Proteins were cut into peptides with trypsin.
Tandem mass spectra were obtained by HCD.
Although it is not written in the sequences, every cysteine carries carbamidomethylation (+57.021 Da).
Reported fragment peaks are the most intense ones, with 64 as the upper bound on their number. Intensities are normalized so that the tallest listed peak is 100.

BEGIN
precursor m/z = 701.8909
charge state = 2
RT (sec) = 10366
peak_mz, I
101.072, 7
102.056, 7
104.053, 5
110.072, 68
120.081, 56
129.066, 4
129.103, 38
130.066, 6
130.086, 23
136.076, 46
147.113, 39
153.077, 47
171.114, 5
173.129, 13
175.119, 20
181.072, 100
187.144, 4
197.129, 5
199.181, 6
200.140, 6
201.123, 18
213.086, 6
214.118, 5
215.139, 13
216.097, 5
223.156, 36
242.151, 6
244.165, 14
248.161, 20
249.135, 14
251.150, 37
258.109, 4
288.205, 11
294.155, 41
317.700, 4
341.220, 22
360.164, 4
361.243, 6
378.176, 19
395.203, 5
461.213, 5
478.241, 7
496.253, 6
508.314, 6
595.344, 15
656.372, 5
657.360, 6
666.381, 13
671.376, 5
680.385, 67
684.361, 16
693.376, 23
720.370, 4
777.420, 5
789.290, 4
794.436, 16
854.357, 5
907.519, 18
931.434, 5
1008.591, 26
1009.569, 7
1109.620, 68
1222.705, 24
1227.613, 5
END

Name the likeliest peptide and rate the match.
{"[+43.0058]-HITTLQASFLTK": "near certain"}

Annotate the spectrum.
147.113 → y1
248.161 → y2
361.243 → y3
508.314 → y4
595.344 → y5
666.381 → y6
794.436 → y7
907.519 → y8
1109.620 → y10
1222.705 → y11
181.072 → b1
294.155 → b2
395.203 → b3
496.253 → b4
129.103 → y1-H2O
130.086 → y1-NH3
777.420 → y7-NH3
478.241 → b4-H2O
720.370 → b6-NH3
153.077 → a1
693.376 → p-NH3 2+
187.144 → internal-IT-CO
197.129 → internal-IT-H2O
215.139 → internal-IT
242.151 → internal-LQ
101.072 → immonium Q
110.072 → immonium H
120.081 → immonium F

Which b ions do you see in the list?
b1, b2, b3 and b4.

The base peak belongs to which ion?
At m/z 181.072 the ion is b1, which denotes the first residue (H), charge 1+.

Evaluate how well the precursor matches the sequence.
Compared with the calculated m/z (701.8881), the error amounts to +4.0 ppm.